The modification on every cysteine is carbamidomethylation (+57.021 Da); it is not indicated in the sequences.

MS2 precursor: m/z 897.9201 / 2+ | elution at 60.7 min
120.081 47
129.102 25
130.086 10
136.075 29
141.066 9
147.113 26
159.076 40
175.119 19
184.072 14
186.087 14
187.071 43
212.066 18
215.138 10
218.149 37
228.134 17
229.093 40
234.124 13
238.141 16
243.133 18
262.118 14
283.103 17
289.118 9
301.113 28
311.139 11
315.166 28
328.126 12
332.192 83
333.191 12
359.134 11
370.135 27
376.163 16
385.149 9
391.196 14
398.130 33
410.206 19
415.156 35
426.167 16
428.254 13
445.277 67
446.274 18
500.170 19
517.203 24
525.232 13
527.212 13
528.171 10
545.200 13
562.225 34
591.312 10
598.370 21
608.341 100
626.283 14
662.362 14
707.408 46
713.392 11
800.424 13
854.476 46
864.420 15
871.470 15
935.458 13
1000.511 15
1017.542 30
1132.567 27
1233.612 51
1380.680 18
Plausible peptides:
#1 DANNFTDYFVYLNAK (99%)
Precursor error: -0.2 ppm
Bond coverage: 13 of 14
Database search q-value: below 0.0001
Measured neutral mass: 1793.826 Da
Stretches of unproven order: D1-A2
Annotated peaks: 120.081 imm. F | 129.102 y1-H2O | 130.086 y1-NH3 | 136.075 imm. Y | 147.113 y1 | 159.076 a2 | 186.087 internal-AN | 187.071 b2 | 218.149 y2 | 228.134 internal-LN | 229.093 internal-NN | 234.124 internal-NF-CO | 262.118 internal-NF | 283.103 b3-H2O | 301.113 b3 | 311.139 internal-YF | 315.166 y3-NH3 | 332.192 y3 | 376.163 internal-NNF | 391.196 internal-YLN | 398.130 b4-NH3 | 410.206 internal-YFV | 415.156 b4 | 426.167 internal-DYF | 428.254 y4-NH3 | 445.277 y4 | 525.232 internal-DYFV | 527.212 internal-FTDY | 545.200 b5-NH3 | 562.225 b5 | 591.312 y5-NH3 | 608.341 y5 | 707.408 y6 | 854.476 y7 | 1000.511 y8-NH3 | 1017.542 y8 | 1132.567 y9 | 1233.612 y10 | 1380.680 y11

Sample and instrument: Digestion was done with trypsin. Fragment spectra were generated by HCD and measured on Q Exactive.